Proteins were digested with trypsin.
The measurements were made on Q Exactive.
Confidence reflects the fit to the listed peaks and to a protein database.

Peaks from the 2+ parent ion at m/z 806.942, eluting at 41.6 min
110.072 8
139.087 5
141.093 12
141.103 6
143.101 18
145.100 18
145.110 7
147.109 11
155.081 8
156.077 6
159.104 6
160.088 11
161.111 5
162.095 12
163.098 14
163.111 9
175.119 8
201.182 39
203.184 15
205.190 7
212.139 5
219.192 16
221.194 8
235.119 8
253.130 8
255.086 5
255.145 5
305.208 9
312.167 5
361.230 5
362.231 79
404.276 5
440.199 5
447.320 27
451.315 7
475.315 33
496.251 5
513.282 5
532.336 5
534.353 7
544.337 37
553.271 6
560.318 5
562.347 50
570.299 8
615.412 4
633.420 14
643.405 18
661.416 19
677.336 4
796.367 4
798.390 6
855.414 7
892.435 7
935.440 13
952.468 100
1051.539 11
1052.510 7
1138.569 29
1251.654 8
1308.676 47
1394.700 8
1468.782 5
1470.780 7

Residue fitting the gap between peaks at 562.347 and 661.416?
A gap of 99.069 fits valine (V), residue mass 99.068.

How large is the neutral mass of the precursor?
M = (m/z − 1.00728) × 2 = 1611.869 Da.

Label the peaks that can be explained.
952.468  y10
362.231  b1
562.347  b3
544.337  b3-H2O
475.315  b2
1138.569  y12
447.320  a2
661.416  b4
643.405  b4-H2O
633.420  a4
935.440  y10-NH3
1051.539  y11
570.299  y6
175.119  y1
155.081  int(PG)
1251.654  y13
534.353  a3
855.414  y9
553.271  y6-NH3
798.390  y8
496.251  y5-NH3
255.145  y2-NH3
513.282  y5
312.167  y3-NH3
440.199  int(PGPMG)

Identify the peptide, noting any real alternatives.
(itraq8)-GISVPGPMGPSGPR (99%)

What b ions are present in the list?
b1, b2, b3 and b4.